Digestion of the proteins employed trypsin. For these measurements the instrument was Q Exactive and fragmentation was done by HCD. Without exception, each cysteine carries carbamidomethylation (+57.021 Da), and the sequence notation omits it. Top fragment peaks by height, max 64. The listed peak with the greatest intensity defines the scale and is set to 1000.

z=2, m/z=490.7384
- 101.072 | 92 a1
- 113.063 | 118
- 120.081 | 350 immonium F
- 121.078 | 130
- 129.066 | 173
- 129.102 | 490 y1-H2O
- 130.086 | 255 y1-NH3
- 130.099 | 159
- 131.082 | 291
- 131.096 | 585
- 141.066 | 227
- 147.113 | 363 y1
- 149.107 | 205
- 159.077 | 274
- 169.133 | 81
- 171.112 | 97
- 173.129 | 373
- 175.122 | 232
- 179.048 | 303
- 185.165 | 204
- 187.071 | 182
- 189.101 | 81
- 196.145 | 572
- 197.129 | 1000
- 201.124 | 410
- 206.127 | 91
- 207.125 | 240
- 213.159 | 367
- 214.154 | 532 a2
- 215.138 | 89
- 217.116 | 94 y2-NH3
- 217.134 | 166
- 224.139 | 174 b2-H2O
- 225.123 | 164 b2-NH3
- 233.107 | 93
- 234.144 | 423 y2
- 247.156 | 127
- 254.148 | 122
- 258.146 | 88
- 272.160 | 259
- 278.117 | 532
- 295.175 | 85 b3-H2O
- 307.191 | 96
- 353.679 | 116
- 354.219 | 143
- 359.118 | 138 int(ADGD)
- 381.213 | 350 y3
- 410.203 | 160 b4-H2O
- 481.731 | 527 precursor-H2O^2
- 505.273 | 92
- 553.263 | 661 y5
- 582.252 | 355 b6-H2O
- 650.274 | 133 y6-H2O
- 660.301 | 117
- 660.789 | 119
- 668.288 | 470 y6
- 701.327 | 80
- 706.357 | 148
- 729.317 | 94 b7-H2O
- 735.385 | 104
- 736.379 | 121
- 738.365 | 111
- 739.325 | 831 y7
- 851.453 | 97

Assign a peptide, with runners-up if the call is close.
QLADGDFSK
Chance of being right: 0.99
Also possible: n/a

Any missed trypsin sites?
There are none.

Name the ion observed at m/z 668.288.
m/z 668.288 is y6: the last 6 residues (DGDFSK), charge 1+.